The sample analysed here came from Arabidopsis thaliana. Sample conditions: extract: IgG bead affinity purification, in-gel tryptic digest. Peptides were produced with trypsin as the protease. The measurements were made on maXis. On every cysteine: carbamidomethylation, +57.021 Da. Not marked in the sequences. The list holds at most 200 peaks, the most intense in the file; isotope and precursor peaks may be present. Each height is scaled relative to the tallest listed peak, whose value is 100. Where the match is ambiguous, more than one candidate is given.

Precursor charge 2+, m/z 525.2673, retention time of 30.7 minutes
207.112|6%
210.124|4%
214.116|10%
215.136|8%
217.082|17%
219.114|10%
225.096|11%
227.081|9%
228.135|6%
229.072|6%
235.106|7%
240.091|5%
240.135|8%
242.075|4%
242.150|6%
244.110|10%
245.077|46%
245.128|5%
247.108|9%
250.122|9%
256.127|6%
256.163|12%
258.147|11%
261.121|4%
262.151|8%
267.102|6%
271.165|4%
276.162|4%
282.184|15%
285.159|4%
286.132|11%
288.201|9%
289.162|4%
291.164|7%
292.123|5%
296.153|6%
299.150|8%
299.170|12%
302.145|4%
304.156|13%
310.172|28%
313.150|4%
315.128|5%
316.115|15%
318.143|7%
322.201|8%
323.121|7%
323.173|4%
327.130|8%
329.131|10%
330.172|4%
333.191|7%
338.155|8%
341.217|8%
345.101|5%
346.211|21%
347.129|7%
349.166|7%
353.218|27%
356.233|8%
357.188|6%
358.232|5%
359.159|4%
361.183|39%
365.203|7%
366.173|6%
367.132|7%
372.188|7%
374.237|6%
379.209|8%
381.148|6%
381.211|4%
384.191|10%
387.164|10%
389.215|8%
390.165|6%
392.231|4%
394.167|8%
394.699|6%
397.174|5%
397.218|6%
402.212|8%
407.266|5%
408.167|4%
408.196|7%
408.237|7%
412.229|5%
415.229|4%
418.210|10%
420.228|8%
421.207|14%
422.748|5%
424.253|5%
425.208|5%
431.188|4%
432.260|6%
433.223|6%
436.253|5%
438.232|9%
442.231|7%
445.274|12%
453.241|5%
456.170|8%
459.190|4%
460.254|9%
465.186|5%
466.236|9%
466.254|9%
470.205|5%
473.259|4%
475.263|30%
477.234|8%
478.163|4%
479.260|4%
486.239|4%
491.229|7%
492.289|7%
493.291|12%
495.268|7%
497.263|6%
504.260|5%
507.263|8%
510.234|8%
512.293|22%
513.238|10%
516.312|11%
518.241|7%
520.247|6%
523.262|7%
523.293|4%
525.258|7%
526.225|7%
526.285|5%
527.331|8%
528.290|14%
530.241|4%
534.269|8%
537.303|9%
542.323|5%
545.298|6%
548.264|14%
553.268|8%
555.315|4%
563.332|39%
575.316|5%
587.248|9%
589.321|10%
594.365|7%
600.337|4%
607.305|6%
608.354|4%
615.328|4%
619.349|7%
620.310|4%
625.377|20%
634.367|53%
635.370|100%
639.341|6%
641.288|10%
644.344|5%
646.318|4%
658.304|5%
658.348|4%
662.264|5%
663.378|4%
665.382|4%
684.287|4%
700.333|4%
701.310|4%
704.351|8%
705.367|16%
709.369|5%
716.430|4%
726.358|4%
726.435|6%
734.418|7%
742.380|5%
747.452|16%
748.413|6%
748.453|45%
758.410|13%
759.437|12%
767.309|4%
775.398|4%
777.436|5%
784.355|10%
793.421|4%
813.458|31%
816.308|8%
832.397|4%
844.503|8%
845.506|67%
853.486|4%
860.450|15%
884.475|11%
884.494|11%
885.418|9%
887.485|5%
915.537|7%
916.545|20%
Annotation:
346.211: y(3) +AQK
445.274: y(4) +V
516.312: y(5) +A
663.378: y(6) +F
734.418: y(7) +A
245.077: b(2) +DE
316.115: b(3) +A
258.147: y(2)-NH3
587.248: b(6)-H2O
885.418: b(9)-H2O
217.082: a(2)
Best match: DEAAFAVAQK
P(correct): 90%
Modifications: none
Theoretical neutral mass: 1048.5189 Da
Precursor mass error: +1.1 ppm
Share of listed intensity explained: 9%
Cleavages seen: 6 of 9
Stretches of unproven order: D1-E2, A8-K10